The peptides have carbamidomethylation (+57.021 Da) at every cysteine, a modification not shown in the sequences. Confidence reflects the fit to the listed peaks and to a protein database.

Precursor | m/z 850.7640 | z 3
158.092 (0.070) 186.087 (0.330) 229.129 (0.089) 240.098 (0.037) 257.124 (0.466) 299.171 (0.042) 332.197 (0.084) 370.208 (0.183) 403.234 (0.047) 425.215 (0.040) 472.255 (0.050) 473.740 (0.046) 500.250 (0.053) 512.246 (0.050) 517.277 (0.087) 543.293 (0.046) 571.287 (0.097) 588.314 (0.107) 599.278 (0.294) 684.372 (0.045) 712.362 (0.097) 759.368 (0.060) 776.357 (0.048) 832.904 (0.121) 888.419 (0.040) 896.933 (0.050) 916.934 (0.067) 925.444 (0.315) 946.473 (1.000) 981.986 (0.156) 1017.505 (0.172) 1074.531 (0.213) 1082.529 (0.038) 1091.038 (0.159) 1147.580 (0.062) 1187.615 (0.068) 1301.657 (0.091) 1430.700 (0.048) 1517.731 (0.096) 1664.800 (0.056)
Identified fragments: 158.092 -> a_2, 186.087 -> b_2, 229.129 -> a_3, 240.098 -> b_3-NH3, 257.124 -> b_3, 299.171 -> int(LGQ), 332.197 -> int(ALF), 370.208 -> b_4, 403.234 -> int(AALF), 425.215 -> y_3, 473.740 -> y_8 2+, 500.250 -> b_5-NH3, 512.246 -> y_4, 517.277 -> b_5, 571.287 -> b_6-NH3, 588.314 -> b_6, 599.278 -> y_5, 684.372 -> b_7-NH3, 712.362 -> y_6, 759.368 -> y_13 2+, 832.904 -> y_14 2+, 888.419 -> y_15-NH3 2+, 896.933 -> y_15 2+, 916.934 -> y_16-NH3 2+, 925.444 -> y_16 2+, 946.473 -> y_8, 981.986 -> y_17 2+, 1017.505 -> y_18 2+, 1074.531 -> y_9, 1082.529 -> y_19-NH3 2+, 1091.038 -> y_19 2+, 1147.580 -> y_20 2+, 1187.615 -> y_10, 1301.657 -> y_11, 1430.700 -> y_12, 1517.731 -> y_13, 1664.800 -> y_14
Sequences that fit:
1. NAALFALGQFSENLQPHISSYSR, probability 0.99
Modifications: none | Formula: C114H172N32O35 | Theoretical neutral mass: 2549.2663 Da | Mass error: +1.5 ppm | Organism: Homo sapiens | Measured neutral mass: 2549.270 Da | Residues whose order the peaks leave open: N1-A2, P16-H17, Y21-R23

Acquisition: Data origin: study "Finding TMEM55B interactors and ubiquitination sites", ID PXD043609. Sample: Homo sapiens. The study asks how the lysosomal protein TMEM55B coordinates cellular responses to oxidative stress. GFP-tagged TMEM55B (wild type or the PPXY-motif mutant P66A) was immunoprecipitated from U2OS cells treated with or without sodium arsenite, and the interactors and ubiquitination sites of TMEM55B were identified by mass spectrometry. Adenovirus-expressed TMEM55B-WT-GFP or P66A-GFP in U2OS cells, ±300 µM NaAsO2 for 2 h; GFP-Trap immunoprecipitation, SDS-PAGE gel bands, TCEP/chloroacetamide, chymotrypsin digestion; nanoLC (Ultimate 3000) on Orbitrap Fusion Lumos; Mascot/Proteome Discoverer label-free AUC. Sample conditions: strain: U2OS; material: cells; genotype: overexpression of TMEM55B-GFP; extract: GFP immunoprecipitation, gel bands. Acquired on Orbitrap Fusion Lumos with HCD.